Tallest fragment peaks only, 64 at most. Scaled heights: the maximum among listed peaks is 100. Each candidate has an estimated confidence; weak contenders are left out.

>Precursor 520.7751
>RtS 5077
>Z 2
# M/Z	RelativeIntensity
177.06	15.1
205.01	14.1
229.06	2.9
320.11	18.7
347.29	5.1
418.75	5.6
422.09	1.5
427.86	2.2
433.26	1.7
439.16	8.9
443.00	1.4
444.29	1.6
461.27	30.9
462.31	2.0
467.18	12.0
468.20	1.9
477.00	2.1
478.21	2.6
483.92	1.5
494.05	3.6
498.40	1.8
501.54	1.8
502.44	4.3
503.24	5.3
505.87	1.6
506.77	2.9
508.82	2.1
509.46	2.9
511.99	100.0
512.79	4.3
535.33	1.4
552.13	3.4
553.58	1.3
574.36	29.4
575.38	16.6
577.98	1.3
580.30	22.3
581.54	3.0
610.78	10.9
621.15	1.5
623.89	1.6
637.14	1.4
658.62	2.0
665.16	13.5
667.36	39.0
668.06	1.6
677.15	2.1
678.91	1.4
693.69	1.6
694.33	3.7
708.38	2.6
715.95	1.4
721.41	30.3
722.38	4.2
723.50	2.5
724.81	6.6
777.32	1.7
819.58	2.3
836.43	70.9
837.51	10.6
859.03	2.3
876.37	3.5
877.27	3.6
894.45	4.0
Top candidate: GFDFINTVK (99%)
Mods: none
Formula: C49H73N11O14
Calculated monoisotopic mass: 1039.5338 Da
Intensity explained: 70%
Cleavages seen: 6 of 8
Residues the ladder does not order: G1-F2, T7-V8
Peak identities: y3 (347.29), y4 (461.27), y5 (574.36), y6 (721.41), y7 (836.43), y7(2+) (418.75), b2 (205.01), b3 (320.11), b4 (467.18), b5 (580.30), b6 (694.33), b8 (894.45), y2-NH3 (229.06), b8-H2O (876.37), a2 (177.06), a4 (439.16), prec-H2O(2+) (511.99), y4+i (462.31), b4+i (468.20), y6+i (722.38), y7+i (837.51)

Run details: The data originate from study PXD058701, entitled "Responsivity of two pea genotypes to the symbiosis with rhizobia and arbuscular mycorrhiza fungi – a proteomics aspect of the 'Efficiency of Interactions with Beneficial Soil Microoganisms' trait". The sample is from Lathyrus oleraceus. Sample conditions: strain: k-3358 (low responsive); material: root; treatment: non-inoculated control; time: 4 weeks growth; medium: non-sterile soil. Protein digestion was performed with trypsin. Fragment spectra were generated by CID and measured on LTQ Orbitrap. Low-resolution MS/MS; allow 0.5 m/z on fragment masses.